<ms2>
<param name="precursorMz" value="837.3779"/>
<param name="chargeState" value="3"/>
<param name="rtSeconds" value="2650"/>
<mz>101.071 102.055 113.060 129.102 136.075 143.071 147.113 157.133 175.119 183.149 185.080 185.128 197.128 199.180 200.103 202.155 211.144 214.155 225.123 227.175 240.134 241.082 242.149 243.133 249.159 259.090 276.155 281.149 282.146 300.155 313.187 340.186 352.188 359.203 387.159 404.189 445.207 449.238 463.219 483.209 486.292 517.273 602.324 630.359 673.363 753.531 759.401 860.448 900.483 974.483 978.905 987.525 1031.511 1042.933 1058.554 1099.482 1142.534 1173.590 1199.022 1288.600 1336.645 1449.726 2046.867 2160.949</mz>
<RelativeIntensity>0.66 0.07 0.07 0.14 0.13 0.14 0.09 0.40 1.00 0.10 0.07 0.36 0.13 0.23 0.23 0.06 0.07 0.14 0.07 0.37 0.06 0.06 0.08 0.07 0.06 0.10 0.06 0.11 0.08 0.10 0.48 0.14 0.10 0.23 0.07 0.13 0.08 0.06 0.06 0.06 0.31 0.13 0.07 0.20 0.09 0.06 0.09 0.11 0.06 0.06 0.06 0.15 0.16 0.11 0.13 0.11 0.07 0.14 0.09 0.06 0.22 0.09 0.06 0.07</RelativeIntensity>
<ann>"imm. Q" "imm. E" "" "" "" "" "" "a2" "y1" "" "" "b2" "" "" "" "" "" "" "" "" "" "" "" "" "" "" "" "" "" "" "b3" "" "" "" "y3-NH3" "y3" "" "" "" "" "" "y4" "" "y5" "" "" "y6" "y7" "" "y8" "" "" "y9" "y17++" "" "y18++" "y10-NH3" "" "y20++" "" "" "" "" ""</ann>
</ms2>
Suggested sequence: IAQLEEELEEEQGNTELINDR plus a calcium ion in place of two protons (+37.947 Da), site not determined
Estimated confidence: 0.90
Other possibilities: nothing close

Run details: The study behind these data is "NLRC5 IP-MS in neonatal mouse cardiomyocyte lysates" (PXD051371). The sample was taken from Mus musculus. The sample was digested using trypsin. The instrument was Q Exactive HF, and the fragmentation method was HCD.